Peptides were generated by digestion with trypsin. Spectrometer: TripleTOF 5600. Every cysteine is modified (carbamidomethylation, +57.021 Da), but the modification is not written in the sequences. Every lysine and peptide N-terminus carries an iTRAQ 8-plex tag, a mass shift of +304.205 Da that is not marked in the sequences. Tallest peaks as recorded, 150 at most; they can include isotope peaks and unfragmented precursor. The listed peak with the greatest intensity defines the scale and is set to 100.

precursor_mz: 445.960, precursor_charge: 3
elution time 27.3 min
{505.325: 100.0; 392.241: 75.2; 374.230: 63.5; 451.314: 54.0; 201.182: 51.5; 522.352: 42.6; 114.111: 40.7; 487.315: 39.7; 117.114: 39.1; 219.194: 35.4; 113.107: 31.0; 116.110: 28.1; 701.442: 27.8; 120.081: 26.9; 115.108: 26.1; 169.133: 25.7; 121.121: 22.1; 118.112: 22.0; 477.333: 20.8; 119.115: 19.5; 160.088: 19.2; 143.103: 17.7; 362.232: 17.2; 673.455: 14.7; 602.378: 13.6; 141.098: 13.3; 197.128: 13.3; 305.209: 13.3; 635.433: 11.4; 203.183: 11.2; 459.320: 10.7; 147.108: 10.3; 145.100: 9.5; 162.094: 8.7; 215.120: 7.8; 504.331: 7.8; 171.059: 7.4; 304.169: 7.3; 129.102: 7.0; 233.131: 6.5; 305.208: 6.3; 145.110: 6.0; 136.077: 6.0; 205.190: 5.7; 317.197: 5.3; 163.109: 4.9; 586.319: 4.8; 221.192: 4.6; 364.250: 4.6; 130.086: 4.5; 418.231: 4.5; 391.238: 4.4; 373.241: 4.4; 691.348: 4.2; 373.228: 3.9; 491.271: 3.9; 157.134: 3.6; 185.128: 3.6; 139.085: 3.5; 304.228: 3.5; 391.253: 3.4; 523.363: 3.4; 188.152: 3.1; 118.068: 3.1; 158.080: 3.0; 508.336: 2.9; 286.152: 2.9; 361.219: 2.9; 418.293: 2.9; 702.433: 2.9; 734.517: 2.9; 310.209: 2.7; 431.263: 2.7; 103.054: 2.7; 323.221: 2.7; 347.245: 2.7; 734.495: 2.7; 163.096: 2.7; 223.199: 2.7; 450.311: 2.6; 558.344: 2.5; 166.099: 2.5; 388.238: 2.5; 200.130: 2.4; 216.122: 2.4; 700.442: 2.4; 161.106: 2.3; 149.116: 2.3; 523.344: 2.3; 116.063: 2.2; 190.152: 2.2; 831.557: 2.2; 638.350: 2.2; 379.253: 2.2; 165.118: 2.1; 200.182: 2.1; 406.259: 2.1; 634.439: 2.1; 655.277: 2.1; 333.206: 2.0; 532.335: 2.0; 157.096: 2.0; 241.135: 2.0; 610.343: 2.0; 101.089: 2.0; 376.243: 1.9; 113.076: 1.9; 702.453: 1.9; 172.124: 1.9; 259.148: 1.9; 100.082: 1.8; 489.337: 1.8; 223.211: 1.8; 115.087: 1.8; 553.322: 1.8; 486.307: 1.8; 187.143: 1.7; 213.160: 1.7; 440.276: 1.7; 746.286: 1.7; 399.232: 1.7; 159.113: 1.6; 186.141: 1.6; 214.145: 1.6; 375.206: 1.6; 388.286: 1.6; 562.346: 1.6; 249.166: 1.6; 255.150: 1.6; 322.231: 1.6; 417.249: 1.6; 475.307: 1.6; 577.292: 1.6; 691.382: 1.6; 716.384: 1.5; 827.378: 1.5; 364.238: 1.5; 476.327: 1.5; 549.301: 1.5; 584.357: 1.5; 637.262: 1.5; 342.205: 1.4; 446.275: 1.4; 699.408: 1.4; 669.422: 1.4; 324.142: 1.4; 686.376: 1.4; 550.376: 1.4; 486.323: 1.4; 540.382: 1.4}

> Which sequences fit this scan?
SIPVLAK (confidence 99%)

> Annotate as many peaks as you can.
reporter ion 113.107
reporter ion 114.111
reporter ion 115.108
reporter ion 116.110
reporter ion 117.114
reporter ion 118.112
reporter ion 119.115
reporter ion 121.121
PV-CO internal 169.133
LA internal 185.128
PV internal 197.128
VL internal 213.160
whole tag 305.209
IPV internal 310.209
a1 364.250
b1 392.241
y1 451.314
a2 477.333
b2-H2O 487.315
b2 505.325
y2 522.352
b3-H2O 584.357
b3 602.378
y3 635.433
b4 701.442
y4 734.495
y5 831.557

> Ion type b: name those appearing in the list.
b1, b2, b3 and b4.

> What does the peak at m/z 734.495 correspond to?
What appears at m/z 734.495 is y4, namely the last 4 residues (VLAK), charge 1+.